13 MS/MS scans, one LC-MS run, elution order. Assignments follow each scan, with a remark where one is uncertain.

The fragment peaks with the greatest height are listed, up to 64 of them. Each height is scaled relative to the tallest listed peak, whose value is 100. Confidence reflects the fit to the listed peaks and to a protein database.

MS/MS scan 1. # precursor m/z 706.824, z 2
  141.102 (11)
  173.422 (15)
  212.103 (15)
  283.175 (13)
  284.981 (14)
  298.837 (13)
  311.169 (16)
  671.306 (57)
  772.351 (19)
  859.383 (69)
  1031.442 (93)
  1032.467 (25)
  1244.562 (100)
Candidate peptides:
  APGGVGDSGPGEEQR: 90%
Cleavages seen: 5 of 14
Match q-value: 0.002
Source protein: Sestrin-2 (SESN2, P58004)
Taxon: Homo sapiens
Matched peaks: [(141.10, "a2"), (212.10, "int PGG"), (311.17, "int PGGV"), (671.31, "y14^2"), (772.35, "y7"), (859.38, "y8"), (1031.44, "y10"), (1244.56, "y13")]

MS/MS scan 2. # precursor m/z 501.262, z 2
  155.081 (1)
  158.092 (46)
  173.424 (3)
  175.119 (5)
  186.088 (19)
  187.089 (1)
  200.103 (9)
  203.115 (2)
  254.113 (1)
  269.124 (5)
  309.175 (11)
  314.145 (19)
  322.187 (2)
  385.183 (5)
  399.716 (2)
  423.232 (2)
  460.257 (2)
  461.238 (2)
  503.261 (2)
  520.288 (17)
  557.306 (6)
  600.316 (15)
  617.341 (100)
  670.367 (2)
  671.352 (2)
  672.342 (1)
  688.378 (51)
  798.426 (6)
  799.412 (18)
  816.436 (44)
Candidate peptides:
  (cam)-GAQAPPTFR: 75%
Matched peaks: [(158.09, "a2"), (175.12, "y1"), (186.09, "b2"), (187.09, "b2+i"), (200.10, "int AQ"), (309.18, "y5^2"), (314.15, "b3"), (322.19, "y2"), (385.18, "b4"), (399.72, "y7-H2O^2"), (423.23, "y3"), (503.26, "y4-NH3"), (520.29, "y4"), (600.32, "y5-NH3"), (617.34, "y5"), (670.37, "y6-H2O"), (671.35, "y6-NH3"), (688.38, "y6"), (798.43, "y7-H2O"), (799.41, "y7-NH3"), (816.44, "y7")]

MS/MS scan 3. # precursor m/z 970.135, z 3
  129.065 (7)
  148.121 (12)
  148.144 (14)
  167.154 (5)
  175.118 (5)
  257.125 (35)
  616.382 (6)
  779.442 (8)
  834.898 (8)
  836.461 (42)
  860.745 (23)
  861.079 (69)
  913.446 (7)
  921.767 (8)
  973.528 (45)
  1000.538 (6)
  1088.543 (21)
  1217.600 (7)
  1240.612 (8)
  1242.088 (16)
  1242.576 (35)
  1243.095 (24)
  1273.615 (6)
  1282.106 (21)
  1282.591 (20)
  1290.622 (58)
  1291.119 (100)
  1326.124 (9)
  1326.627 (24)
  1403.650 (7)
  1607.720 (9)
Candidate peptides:
  GAQAPPTFRAQDYTWEDHGYSLIQR at M+1: 99%
Cleavages seen: 13 of 24
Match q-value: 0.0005
Source protein: Sestrin-2 (SESN2, P58004)
Taxon: Homo sapiens
Matched peaks: [(129.07, "b2"), (175.12, "y1"), (257.13, "b3"), (616.38, "y5"), (779.44, "y6"), (836.46, "y7"), (973.53, "y8"), (1088.54, "y9"), (1217.60, "y10"), (1240.61, "b12"), (1242.09, "y20^2"), (1282.11, "y21-NH3^2"), (1290.62, "y21^2"), (1291.12, "y21^2+i"), (1326.12, "y22^2"), (1326.63, "y22^2+i"), (1403.65, "b13")]

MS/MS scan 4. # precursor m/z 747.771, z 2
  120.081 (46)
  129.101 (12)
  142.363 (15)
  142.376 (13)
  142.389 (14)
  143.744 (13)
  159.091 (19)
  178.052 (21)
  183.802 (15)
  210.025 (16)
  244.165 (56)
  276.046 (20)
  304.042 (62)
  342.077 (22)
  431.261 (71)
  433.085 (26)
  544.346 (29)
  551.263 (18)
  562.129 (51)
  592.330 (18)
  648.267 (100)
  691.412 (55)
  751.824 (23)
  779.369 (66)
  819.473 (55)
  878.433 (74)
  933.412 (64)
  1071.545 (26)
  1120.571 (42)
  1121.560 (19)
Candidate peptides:
  C(pyrocam)C(cam)EEWVC(cam)DEPK: 90%
Cleavages seen: 5 of 10
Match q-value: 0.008
Source protein: CCN family member 2 (CCN2, P29279)
Taxon: Homo sapiens
Matched peaks: [(129.10, "y1-H2O"), (159.09, "imm(W)"), (244.17, "y2"), (276.05, "a2"), (304.04, "b2"), (433.09, "b3"), (562.13, "b4"), (648.27, "y5"), (933.41, "y7")]

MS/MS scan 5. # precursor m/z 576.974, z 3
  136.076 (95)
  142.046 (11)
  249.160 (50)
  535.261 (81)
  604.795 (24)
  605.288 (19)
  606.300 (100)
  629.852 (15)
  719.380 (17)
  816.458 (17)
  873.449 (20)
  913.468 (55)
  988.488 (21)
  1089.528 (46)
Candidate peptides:
  YLLLHTDGPLASSWR: 99%
Cleavages seen: 7 of 14
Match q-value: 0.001
Source protein: Sestrin-2 (SESN2, P58004)
Taxon: Homo sapiens
Matched peaks: [(136.08, "imm(Y)"), (249.16, "a2"), (535.26, "y4"), (604.80, "y11-H2O^2"), (605.29, "y11-NH3^2"), (606.30, "y5"), (719.38, "y6"), (873.45, "y8"), (913.47, "b8"), (988.49, "y9"), (1089.53, "y10")]

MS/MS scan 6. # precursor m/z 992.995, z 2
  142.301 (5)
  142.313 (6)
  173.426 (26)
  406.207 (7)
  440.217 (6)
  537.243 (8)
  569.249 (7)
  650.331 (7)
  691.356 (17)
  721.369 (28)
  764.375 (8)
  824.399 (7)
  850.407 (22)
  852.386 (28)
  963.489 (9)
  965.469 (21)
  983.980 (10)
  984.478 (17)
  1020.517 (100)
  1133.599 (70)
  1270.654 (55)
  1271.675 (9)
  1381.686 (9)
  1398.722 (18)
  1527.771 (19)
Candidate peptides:
  GAESLEQHLGLEALMSSGR: 99%
Cleavages seen: 11 of 18
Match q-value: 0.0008
Source protein: Sestrin-2 (SESN2, P58004)
Taxon: Homo sapiens
Matched peaks: [(406.21, "y4"), (440.22, "b5-H2O"), (537.24, "y5"), (569.25, "b6-H2O"), (650.33, "y6"), (691.36, "y13-NH3^2"), (721.37, "y7"), (764.38, "y14^2"), (850.41, "y8"), (852.39, "b8"), (963.49, "y9"), (965.47, "b9"), (983.98, "precursor-H2O^2"), (984.48, "precursor-NH3^2"), (1020.52, "y10"), (1133.60, "y11"), (1270.65, "y12"), (1381.69, "y13-NH3"), (1398.72, "y13"), (1527.77, "y14")]

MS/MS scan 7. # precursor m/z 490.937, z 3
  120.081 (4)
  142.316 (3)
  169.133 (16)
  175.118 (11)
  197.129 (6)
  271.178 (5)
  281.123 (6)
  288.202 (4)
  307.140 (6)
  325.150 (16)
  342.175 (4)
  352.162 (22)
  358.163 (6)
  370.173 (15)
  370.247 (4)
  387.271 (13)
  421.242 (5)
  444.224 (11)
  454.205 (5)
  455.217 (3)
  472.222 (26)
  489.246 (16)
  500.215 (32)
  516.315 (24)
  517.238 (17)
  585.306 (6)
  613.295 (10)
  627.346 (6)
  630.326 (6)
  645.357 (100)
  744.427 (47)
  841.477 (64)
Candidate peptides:
  (cam)-GPSAFIPVEEVLR: 70%
Matched peaks: [(120.08, "imm(F)"), (169.13, "int PV-CO"), (175.12, "y1"), (197.13, "int PV"), (271.18, "y2-NH3"), (281.12, "b3-H2O"), (288.20, "y2"), (342.18, "a4"), (352.16, "b4-H2O"), (358.16, "int VEE"), (370.17, "b4"), (370.25, "y3-NH3"), (387.27, "y3"), (421.24, "y7^2"), (455.22, "int PVEE"), (489.25, "a5"), (516.32, "y4"), (517.24, "b5"), (627.35, "y5-H2O"), (630.33, "b6"), (645.36, "y5"), (744.43, "y6"), (841.48, "y7")]

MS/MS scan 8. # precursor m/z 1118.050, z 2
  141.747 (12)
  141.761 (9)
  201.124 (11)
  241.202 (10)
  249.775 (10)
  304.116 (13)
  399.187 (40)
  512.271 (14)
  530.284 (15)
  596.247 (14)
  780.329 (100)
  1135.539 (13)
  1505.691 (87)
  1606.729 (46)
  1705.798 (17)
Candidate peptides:
  SESLLVTPSADILEPSPHPDM: 90%
Cleavages seen: 7 of 20
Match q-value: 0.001
Source protein: Sestrin-2 (SESN2, P58004)
Taxon: Homo sapiens
Matched peaks: [(201.12, "int SL"), (304.12, "b3"), (399.19, "b4-H2O"), (512.27, "b5-H2O"), (530.28, "b5"), (596.25, "y5"), (780.33, "y7"), (1135.54, "y10"), (1505.69, "y14"), (1606.73, "y15"), (1705.80, "y16")]

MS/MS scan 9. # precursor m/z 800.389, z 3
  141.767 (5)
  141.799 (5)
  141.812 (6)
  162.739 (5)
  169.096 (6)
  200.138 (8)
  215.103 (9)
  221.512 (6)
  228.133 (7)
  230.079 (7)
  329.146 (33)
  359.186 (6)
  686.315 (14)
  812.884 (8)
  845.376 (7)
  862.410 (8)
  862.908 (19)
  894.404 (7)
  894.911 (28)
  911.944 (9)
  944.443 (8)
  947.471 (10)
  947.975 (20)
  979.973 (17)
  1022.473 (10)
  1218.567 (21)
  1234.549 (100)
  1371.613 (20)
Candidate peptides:
  VDNLAVVM(ox)GLHPDYFTSFW(ox)R: 35%
Matched peaks: [(200.14, "int NL-CO"), (215.10, "b2"), (228.13, "int NL"), (230.08, "int DN"), (329.15, "b3"), (359.19, "y2-H2O"), (686.32, "y10^2"), (862.41, "y14-CH4SO^2"), (894.40, "y14^2"), (1022.47, "y7"), (1234.55, "y9"), (1371.61, "y10")]

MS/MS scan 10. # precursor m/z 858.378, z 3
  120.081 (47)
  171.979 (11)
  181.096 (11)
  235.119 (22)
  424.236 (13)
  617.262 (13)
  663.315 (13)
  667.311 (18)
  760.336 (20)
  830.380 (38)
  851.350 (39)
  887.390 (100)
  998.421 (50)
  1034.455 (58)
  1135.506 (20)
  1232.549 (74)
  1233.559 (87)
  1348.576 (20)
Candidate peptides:
  PHPDMLC(cam)FVEDPTFGYEDFTR: 90%
Cleavages seen: 8 of 20
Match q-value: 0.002
Source protein: Sestrin-2 (SESN2, P58004)
Taxon: Homo sapiens
Matched peaks: [(120.08, "imm(F)"), (235.12, "b2"), (667.31, "y5"), (851.35, "b7"), (887.39, "y7"), (998.42, "b8"), (1034.46, "y8"), (1135.51, "y9"), (1232.55, "y10"), (1233.56, "y10+i")]

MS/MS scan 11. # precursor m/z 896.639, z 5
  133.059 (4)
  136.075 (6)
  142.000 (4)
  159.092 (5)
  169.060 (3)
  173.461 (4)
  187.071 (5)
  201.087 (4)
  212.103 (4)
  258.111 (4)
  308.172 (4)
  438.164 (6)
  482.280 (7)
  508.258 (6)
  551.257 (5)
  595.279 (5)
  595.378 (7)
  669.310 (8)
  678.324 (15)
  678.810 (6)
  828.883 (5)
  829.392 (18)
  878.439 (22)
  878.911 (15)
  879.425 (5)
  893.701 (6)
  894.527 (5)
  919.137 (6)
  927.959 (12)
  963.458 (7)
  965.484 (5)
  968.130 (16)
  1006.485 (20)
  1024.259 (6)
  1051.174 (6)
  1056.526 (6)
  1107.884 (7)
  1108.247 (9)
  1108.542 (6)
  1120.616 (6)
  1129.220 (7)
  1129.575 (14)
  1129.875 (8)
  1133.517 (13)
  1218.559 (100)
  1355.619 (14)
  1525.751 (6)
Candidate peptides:
  EGAESLEQHLGLEALM(ox)SSGRVDNLAVVMGLHPDYFTSFWR at M+1: 80%
Matched peaks: [(136.08, "imm(Y)"), (159.09, "imm(W)"), (169.06, "b2-H2O"), (187.07, "b2"), (201.09, "int AE"), (258.11, "b3"), (308.17, "int HLG"), (508.26, "y3"), (669.31, "y10-H2O^2"), (678.32, "y10^2"), (828.88, "y13^2"), (927.96, "y15^2"), (963.46, "y16^2"), (1006.49, "y7"), (1056.53, "b20^2"), (1133.52, "b11-H2O"), (1218.56, "y9"), (1355.62, "y10"), (1525.75, "y12")]

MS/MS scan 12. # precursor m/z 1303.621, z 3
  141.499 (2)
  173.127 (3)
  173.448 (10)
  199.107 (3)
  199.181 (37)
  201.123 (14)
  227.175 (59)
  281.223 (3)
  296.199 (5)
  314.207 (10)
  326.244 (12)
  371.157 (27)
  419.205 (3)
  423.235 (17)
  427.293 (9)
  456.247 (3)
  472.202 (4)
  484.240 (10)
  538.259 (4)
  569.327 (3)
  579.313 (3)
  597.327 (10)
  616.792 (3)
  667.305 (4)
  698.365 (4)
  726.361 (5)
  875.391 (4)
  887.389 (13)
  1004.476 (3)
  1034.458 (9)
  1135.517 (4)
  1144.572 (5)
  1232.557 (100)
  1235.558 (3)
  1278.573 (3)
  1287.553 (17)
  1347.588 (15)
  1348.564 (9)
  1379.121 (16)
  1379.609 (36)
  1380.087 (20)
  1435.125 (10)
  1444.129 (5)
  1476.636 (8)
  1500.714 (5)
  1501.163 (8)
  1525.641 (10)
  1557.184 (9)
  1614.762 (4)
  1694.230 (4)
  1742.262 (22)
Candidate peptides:
  LLVTPSADILEPSPHPDMLC(cam)FVEDPTFGYEDFTR: 90%
Cleavages seen: 13 of 33
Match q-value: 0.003
Source protein: Sestrin-2 (SESN2, P58004)
Taxon: Homo sapiens
Matched peaks: [(173.13, "int VT-CO"), (199.11, "int TP"), (199.18, "a2"), (201.12, "int VT"), (227.18, "b2"), (296.20, "int LVT-H2O"), (314.21, "int LVT"), (326.24, "b3"), (371.16, "int PSAD"), (419.21, "int PSPH"), (423.24, "y3"), (427.29, "b4"), (484.24, "int PSADI"), (538.26, "y4"), (597.33, "int PSADIL"), (616.79, "y10^2"), (667.31, "y5"), (887.39, "y7"), (1034.46, "y8"), (1135.52, "y9"), (1232.56, "y10"), (1347.59, "y11"), (1379.12, "y23^2"), (1435.13, "y24-NH3^2"), (1476.64, "y12")]

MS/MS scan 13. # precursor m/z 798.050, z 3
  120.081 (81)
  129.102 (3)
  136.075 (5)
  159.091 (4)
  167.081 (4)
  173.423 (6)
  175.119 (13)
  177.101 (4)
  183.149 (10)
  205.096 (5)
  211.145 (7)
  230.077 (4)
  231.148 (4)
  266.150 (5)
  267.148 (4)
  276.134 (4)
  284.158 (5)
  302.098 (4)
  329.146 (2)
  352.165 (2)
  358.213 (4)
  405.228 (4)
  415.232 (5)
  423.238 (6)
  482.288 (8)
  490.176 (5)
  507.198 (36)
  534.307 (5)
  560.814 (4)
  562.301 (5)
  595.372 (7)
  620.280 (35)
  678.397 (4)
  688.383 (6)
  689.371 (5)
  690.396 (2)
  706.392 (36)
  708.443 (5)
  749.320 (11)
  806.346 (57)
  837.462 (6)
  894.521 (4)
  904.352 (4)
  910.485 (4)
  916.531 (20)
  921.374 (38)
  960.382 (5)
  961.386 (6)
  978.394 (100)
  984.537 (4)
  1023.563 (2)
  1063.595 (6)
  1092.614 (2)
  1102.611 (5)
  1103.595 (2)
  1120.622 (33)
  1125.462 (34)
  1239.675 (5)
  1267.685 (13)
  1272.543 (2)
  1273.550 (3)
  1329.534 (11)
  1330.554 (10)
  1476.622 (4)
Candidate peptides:
  KFFPSVPLFGFFGN(deam)GEIGC(cam)DR: 99%
Cleavages seen: 13 of 20
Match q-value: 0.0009
Source protein: F-box only protein 22 (FBXO22, Q8NEZ5)
Taxon: Homo sapiens
Matched peaks: [(120.08, "imm(F)"), (175.12, "y1"), (177.10, "int FG-CO"), (183.15, "int PL-CO"), (205.10, "int FG"), (211.15, "int PL"), (230.08, "int GN(deam)G"), (266.15, "int PSV-H2O"), (284.16, "int PSV"), (302.10, "int N(deam)GE"), (352.17, "int FGF"), (358.21, "int PLF"), (405.23, "b3-H2O"), (415.23, "int PLFG"), (423.24, "b3"), (490.18, "y4-NH3"), (507.20, "y4"), (560.81, "b10^2"), (562.30, "int PLFGF"), (620.28, "y5"), (678.40, "a6"), (688.38, "b6-H2O"), (689.37, "b6-NH3"), (706.39, "b6"), (749.32, "y6"), (806.35, "y7"), (904.35, "y8-NH3"), (916.53, "b8"), (921.37, "y8"), (960.38, "y9-H2O"), (961.39, "y9-H2O+i"), (978.39, "y9"), (1063.60, "b9"), (1102.61, "b10-H2O"), (1103.60, "b10-NH3"), (1120.62, "b10"), (1125.46, "y10"), (1267.69, "b11"), (1476.62, "y13")]

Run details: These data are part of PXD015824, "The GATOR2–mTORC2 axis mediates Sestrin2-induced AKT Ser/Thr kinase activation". Sampled organism(s): Homo sapiens. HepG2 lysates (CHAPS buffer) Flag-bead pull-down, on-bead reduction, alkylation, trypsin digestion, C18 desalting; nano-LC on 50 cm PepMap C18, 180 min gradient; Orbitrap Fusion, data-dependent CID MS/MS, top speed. Sample conditions: strain: HepG2; material: cell lysate; extract: anti-Flag pull-down; time: 24 h after adenovirus. Proteins were cut into peptides with trypsin. The peptide ions were fragmented by HCD; the mass spectrometer was Orbitrap Fusion.